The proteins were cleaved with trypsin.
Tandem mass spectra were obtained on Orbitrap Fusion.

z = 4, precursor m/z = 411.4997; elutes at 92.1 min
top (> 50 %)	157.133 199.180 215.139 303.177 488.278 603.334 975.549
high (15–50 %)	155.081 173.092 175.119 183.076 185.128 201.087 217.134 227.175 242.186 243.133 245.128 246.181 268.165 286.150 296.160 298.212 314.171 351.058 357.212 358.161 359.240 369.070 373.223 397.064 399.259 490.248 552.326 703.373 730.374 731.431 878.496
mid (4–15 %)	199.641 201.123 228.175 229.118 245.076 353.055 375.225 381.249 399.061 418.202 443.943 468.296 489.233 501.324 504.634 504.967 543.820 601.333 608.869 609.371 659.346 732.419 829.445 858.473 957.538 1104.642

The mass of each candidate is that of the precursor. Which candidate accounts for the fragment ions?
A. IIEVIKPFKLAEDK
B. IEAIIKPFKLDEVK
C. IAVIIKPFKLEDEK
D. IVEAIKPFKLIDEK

The answer is B, IEAIIKPFKLDEVK.

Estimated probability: 0.99
Interpreted peaks: y2 246.181, y3 375.225, y4 490.248, y5 603.334, y6 731.431, y7 878.496, y8 975.549, y8++ 488.278, y9++ 552.326, y10++ 608.869, y11+++ 443.943, b2 243.133, b3 314.171, y3-H2O 357.212, y8-H2O 957.538, b3-H2O 296.160, a2 215.139, int. AII 298.212, int. LDE 358.161, int. KPF 373.223, int. PFKLD 601.333, int. PFKLDE 730.374, y10++ isotope 609.371